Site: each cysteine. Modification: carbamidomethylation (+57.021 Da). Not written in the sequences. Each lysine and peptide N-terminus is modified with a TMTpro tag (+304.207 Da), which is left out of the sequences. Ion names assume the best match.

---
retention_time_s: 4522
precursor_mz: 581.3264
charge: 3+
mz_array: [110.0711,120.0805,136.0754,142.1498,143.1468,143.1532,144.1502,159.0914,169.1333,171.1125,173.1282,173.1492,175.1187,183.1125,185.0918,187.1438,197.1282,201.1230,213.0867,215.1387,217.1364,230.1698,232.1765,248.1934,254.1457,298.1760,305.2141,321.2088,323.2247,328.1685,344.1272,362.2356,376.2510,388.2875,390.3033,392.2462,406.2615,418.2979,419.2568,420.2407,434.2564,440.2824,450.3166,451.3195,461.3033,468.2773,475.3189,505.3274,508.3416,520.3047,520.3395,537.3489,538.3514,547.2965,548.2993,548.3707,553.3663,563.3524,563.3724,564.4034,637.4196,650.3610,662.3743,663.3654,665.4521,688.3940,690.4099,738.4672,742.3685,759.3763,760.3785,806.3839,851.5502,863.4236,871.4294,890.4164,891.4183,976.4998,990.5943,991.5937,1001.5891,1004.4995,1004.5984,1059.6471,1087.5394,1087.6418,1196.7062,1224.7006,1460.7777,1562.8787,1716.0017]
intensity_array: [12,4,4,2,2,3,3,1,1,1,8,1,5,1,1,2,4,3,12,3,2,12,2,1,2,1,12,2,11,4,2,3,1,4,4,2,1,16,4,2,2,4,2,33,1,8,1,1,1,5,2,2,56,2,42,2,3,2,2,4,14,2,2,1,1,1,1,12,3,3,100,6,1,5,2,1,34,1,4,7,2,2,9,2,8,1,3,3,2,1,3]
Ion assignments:
173.1282: internal TV-28
183.1125: internal TV-18
185.0918: internal PD-28
187.1438: internal LT-28
197.1282: internal LT-18
201.1230: internal TV
213.0867: internal PD
215.1387: internal LT
305.2141: cleaved tag
344.1272: internal PDM
362.2356: b1
419.2568: b2
451.3195: y1
520.3047: a3
520.3395: y2-18
538.3514: y2
548.2993: b3
637.4196: y3
738.4672: y4
742.3685: b5-18
760.3785: b5
851.5502: y5
863.4236: a6
891.4183: b6
1004.4995: b7
1087.5394: b8-18
Proposed sequence: GGEPDMLTVSK, firm
Modified residues: only the fixed ones | Monoisotopic mass: 1740.9577 Da | Intensity explained: 65% | Cleavages seen: 9 of 10 | Source protein: Nucleolar GTP-binding protein 2 (Gnl2, Q99LH1) | Position in protein: 435-445 | Taxon: Mus musculus | Neutral mass: 1740.957 Da

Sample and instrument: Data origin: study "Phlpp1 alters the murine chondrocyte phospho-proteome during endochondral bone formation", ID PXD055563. The specimen is from Mus musculus. Cleaved with trypsin. Instrument used: Orbitrap Fusion Lumos.